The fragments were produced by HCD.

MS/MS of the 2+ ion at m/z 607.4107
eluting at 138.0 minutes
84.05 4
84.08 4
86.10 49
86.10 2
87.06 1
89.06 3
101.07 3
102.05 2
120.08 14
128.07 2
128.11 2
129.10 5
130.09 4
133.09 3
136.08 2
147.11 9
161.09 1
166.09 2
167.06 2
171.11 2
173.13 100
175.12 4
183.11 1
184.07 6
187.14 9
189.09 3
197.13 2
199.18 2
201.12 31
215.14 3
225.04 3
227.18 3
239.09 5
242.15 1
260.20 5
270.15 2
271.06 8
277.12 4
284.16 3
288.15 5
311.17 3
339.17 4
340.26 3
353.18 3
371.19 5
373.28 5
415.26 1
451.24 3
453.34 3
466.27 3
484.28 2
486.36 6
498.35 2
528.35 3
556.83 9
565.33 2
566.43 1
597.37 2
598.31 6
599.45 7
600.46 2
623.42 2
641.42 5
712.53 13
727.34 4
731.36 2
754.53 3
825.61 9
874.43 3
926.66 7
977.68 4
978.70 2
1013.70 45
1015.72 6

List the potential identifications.
#1 SISTLLLLLLK (prob. 0.99)

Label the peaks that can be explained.
imm K-NH3 84.08
imm L/I 86.10
y1-H2O 129.10
y1-NH3 130.09
y1 147.11
int(ST-CO) 161.09
a2 173.13
b2-H2O 183.11
int(TL-CO) 187.14
int(ST) 189.09
int(TL-H2O) 197.13
int(LL-CO) 199.18
b2 201.12
int(TL) 215.14
int(LL) 227.18
y2 260.20
b3-H2O 270.15
b3 288.15
b4-H2O 371.19
y3 373.28
int(LLLL) 453.34
b5-H2O 484.28
y4 486.36
y5 599.45
y6 712.53
y7 825.61
y8 926.66
y9 1013.70

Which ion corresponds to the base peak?
m/z 173.13 represents a2, namely the first 2 residues (SI), charge 1+, minus CO.

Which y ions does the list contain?
y1, y2, y3, y4, y5, y6, y7, y8 and y9.

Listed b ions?
b2 and b3.